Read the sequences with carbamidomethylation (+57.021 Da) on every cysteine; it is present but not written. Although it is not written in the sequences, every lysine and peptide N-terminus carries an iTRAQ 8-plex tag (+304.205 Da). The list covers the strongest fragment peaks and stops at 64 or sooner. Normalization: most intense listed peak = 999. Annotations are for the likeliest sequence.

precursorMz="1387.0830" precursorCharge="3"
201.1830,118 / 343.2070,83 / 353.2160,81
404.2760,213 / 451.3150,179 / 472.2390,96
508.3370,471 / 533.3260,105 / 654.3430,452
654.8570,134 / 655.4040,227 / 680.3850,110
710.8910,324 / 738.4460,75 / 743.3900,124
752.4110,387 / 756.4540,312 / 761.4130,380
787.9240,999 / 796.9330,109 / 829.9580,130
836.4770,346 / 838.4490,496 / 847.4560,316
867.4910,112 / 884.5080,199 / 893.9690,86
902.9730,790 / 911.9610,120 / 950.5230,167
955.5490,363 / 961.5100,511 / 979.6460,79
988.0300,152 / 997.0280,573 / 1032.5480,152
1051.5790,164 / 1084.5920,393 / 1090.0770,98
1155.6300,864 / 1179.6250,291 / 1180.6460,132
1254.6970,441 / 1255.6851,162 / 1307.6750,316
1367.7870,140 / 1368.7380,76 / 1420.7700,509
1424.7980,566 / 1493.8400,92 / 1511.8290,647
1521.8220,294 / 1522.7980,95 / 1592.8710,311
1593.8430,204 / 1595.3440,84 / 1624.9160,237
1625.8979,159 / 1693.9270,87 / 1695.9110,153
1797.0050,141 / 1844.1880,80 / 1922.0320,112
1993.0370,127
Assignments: 1155.63: y8; 1511.83: y12; 1424.80: y11; 1420.77: b10; 508.34: y2; 1254.70: y9; 1084.59: y7; 955.55: y6; 836.48: b5; 1307.68: b9; 756.45: y4; 1592.87: b12; 1521.82: b11; 1179.63: b8; 1624.92: y13; 655.40: y3; 404.28: b1; 884.51: y5; 451.32: y1; 950.52: b6; 1051.58: b7; 1797.01: y15; 1367.79: y10; 1993.04: b16; 1922.03: b15; 867.49: y5-17; 680.39: b3; 533.33: b2; 1493.84: y12-18; 1693.93: b13; 738.45: y4-18
Putative peptide: VEFGVNTQQLTATEVAALSVTALSGLVAEAQTFGK
Est. probability: 99%
PTMs: only the fixed ones | Monoisotopic mass: 4158.2674 Da | Matched intensity: 52% | Bond coverage: 28 of 34 | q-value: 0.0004 | From protein: Peptidase M41 domain-containing protein (PTTT1_LOCUS34997, A0A8J9X4H5) | Location: 102-136 | Measured neutral mass: 4158.227 Da

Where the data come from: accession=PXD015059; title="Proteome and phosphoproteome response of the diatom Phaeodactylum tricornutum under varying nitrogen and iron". Material from Phaeodactylum tricornutum was analysed. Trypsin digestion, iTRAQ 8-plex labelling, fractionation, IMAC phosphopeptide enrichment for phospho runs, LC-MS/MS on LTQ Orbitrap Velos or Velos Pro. Experimental condition: material: cells. The peptides result from digestion with trypsin. The instrument in this experiment was LTQ Orbitrap Velos.